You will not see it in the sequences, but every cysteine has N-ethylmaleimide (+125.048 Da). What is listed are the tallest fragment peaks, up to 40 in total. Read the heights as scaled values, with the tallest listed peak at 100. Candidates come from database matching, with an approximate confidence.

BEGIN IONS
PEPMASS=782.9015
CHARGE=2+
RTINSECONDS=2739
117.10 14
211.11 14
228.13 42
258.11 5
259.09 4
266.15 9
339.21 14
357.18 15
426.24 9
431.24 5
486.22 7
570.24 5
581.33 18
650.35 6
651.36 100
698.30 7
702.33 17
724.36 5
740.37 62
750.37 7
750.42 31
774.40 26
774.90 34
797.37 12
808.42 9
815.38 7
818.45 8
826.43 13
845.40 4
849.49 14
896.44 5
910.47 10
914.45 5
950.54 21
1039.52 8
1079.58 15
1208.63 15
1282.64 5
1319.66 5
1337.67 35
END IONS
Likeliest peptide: VQEEETVVPQSPSK[Label:13C(6)15N(2)] (0.99)
Mods: a heavy SILAC label on K14
Chemical formula: C60[13C]6H109N15[15N]2O26
Mass error: +0.8 ppm
Matched intensity: 69%
Backbone bonds with an ion: 9 of 13
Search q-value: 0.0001
From protein: DNA-binding protein modulo (mod, P13469)
Position in protein: 32-45
Taxon: Drosophila melanogaster
Residues the ladder does not order: V1-Q2, P9-Q10, P12-K14
Fragment annotation: 211.11 (b2-NH3), 228.13 (b2), 258.11 (int QE), 259.09 (int EE), 339.21 (y3), 357.18 (b3), 426.24 (y4), 486.22 (b4), 651.36 (y6), 698.30 (b6-H2O), 724.36 (y13-H2O²⁺), 750.42 (y7), 774.40 (prec-NH3²⁺), 774.90 (prec-NH3²⁺ isotope), 797.37 (b7-H2O), 815.38 (b7), 849.49 (y8), 896.44 (b8-H2O), 914.45 (b8), 950.54 (y9), 1079.58 (y10), 1208.63 (y11), 1319.66 (y12-H2O), 1337.67 (y12)

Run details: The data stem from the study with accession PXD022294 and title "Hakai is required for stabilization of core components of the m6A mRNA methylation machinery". Species: Drosophila melanogaster. The sample: strain: S2R+; material: cells; silac mix: Hakai knockdown (heavy) vs lacZ control knockdown (light), forward. Digestion: trypsin. Which instrument and fragmentation? Q Exactive Plus and HCD.